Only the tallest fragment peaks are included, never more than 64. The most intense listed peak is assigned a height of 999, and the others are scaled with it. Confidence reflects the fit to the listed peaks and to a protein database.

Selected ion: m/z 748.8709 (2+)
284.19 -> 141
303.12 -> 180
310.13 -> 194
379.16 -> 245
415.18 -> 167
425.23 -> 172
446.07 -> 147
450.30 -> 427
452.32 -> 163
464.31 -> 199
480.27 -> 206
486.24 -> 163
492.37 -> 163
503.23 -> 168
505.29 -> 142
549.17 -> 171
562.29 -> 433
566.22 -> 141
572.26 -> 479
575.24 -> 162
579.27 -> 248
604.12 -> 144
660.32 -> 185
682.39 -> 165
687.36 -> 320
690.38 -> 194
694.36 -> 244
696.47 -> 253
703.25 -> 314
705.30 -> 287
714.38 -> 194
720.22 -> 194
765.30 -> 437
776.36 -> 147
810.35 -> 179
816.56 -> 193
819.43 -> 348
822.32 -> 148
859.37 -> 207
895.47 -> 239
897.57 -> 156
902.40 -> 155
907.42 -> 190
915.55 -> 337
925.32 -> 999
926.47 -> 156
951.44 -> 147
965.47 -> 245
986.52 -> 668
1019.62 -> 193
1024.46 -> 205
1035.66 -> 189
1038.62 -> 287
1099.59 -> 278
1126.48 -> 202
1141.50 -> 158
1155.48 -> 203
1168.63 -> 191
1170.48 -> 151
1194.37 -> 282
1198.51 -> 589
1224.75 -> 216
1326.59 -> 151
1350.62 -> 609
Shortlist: {"GIQC[Carbamidomethyl]LC[Carbamidomethyl]SEVFGVK": "confident, 99%"}
Chemical formula: C64H105N17O20S2
Theoretical neutral mass: 1495.7163 Da
Intensity explained: 36%
Precursor neutral mass: 1495.727 Da
Order taken from the database: G1-I2, G11-V12
Fragment assignments:
925.32,y8
1350.62,b12
1198.51,y10
572.26,b5
765.30,y7
450.30,y4
819.43,b7
1038.62,y9
1194.37,b10
714.38,b6-H2O
907.42,y8-H2O
660.32,y6-H2O
303.12,y3
549.17,y5
926.47,y8 iso1
1326.59,y11

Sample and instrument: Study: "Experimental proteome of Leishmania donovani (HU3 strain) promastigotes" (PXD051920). In terms of species, the sample is from Leishmania donovani. Conditions of this sample: strain: HU3; material: promastigote cells; time: mid-logarithmic growth phase; medium: RPMI with 10% fetal bovine serum and hemin. The digesting enzyme was trypsin. Instrument: LTQ Orbitrap Velos. The fragment scans are low resolution (about ±0.5 m/z).